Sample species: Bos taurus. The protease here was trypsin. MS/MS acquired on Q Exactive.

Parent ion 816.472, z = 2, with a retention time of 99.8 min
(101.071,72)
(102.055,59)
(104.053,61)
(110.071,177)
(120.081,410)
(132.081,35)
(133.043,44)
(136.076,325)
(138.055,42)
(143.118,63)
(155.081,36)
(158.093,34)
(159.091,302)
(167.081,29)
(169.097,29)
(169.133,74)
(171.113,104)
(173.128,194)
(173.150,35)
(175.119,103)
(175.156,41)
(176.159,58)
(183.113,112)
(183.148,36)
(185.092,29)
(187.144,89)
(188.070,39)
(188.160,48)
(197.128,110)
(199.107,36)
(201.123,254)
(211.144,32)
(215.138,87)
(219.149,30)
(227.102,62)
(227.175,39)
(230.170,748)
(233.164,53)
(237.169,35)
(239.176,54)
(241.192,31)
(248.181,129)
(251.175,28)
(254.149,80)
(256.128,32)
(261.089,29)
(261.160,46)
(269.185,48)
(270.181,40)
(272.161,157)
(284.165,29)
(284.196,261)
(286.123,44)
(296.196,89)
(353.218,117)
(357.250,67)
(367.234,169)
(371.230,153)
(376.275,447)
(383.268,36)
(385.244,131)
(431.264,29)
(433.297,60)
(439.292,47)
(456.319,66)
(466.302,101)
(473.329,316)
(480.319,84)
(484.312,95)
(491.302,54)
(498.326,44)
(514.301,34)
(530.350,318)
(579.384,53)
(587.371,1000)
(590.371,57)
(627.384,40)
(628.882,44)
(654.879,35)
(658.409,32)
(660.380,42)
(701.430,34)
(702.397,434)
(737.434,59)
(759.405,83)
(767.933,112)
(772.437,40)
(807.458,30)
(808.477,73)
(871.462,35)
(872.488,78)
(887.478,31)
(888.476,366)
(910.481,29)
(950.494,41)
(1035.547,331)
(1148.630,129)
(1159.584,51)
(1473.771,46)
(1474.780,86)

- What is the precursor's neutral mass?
  1630.929 Da, from (m/z − 1.00728) × 2.

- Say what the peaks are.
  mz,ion
376.28,y1 +K[+229.1629]
433.30,y2 +G
530.35,y3 +P
587.37,y4 +G
702.40,y5 +D
888.48,y6 +W
1035.55,y7 +F
1148.63,y8 +L
201.12,b2 +VT
371.23,b4 +IG
484.31,b5 +L
183.11,b2-H2O
296.20,b3-H2O
353.22,b4-H2O
466.30,b5-H2O
579.38,b6-H2O
173.13,a2
456.32,a5
807.46,precursor-H2O++
143.12,int. IG-CO
155.08,int. GP
171.11,int. IG
187.14,int. TI-CO
197.13,int. TI-H2O
215.14,int. TI
227.18,int. LL
233.16,int. LF-CO
254.15,int. TIG-H2O
261.16,int. LF
272.16,int. TIG
284.20,int. IGL
385.24,int. TIGL
431.26,int. GLLF
120.08,imm F
159.09,imm W
230.17,intact tag

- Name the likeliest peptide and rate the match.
  VTIGLLFWDGPGK[+229.1629]
Match confidence: 0.99

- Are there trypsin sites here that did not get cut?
  Zero.

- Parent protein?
  Inter-alpha-trypsin inhibitor heavy chain H4 (ITIH4, Q3T052), residues 829 to 841.